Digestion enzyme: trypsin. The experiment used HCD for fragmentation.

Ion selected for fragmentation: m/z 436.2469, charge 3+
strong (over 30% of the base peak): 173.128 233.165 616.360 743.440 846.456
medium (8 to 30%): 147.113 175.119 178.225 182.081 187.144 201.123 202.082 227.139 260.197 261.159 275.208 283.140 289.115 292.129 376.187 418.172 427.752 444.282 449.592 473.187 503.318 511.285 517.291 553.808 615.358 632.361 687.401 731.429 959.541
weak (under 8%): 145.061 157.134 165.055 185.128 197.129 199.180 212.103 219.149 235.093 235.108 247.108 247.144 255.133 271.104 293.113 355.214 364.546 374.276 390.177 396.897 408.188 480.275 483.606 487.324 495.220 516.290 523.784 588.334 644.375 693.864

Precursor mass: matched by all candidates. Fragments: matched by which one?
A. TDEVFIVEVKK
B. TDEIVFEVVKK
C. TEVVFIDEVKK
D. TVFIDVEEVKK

D - TVFIDVEEVKK.

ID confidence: 99%
Annotation:
ion	m/z
y1	147.113
a2	173.128
b2	201.123
y2	275.208
y3	374.276
internal-FID	376.187
internal-DVEE	473.187
y8 2+	480.275
y4	503.318
y9 2+	553.808
y5	632.361
y6	731.429
y7	846.456
y8	959.541